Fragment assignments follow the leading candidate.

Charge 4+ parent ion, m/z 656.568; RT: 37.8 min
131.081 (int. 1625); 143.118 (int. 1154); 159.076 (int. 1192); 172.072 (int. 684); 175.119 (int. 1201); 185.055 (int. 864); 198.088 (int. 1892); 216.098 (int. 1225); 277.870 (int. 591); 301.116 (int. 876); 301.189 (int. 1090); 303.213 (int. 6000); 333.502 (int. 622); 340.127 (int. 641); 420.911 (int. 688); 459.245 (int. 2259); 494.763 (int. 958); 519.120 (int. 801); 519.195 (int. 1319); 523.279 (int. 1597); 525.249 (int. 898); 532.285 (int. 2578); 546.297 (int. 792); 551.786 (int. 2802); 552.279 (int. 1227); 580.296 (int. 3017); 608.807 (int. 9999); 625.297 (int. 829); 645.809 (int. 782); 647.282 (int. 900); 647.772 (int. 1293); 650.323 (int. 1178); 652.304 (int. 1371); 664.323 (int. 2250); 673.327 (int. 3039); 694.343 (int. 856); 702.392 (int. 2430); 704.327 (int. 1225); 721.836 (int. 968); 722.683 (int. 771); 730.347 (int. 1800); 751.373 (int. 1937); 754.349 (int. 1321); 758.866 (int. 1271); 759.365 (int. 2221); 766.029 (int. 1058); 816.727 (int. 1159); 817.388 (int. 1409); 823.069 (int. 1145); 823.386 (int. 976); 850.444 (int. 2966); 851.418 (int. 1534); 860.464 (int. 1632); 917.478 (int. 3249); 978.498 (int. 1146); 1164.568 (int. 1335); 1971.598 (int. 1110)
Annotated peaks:
m/z 175.119: y1 +R
m/z 303.213: y2 +K
m/z 532.285: y5 +GGD
m/z 702.392: y7 +GL
m/z 860.464: y9 +GT
m/z 917.478: y10 +G
m/z 459.245: y10(2+)
m/z 494.763: y11(2+) +A
m/z 523.279: y12(2+) +G
m/z 551.786: y13(2+) +G
m/z 580.296: y14(2+) +G
m/z 608.807: y15(2+) +G
m/z 673.327: y16(2+) +E
m/z 730.347: y17(2+) +N
m/z 758.866: y18(2+) +G
m/z 823.386: y19(2+) +E
m/z 722.683: y24(3+)
m/z 851.418: y28(3+)
m/z 159.076: b2 +AS
m/z 216.098: b3 +G
m/z 652.304: b7
m/z 751.373: b8 +V
m/z 850.444: b9 +V
m/z 978.498: b10 +Q
m/z 1164.568: b12 +EG
m/z 704.327: b14(2+) +NE
m/z 664.323: y16-H2O(2+)
m/z 721.836: y17-NH3(2+)
m/z 198.088: b3-H2O
m/z 131.081: a2
m/z 172.072: int GN
m/z 301.116: int EGN
m/z 759.365: y18(2+) isotope
Top candidate: ASGIEGHVVQEGNEGGGGAGGTGLGGDKR, probability 99%
PTMs: none
Formula: C105H171N37O42
Theoretical neutral mass: 2622.2382 Da
Protein: Coiled-coil domain-containing protein 80 (Ccdc80, Q8R2G6)
Species: Mus musculus
Precursor neutral mass: 2622.243 Da
Order not fixed by the main ion series: I4-E5, G6-H7, G21-T22, G23-L24, G25-D27

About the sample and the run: The sample under study is from Mus musculus. Conditioned serum-free medium (acetone precipitated) or decellularized ECM (urea scraped); reduced with TCEP, alkylated with iodoacetamide, trypsin digested, C18 ZipTip desalted; nanoLC C18 90 min gradient, Q Exactive Plus, positive mode, top-10 HCD DDA. Proteolytic enzyme: trypsin. Fragmentation method: HCD.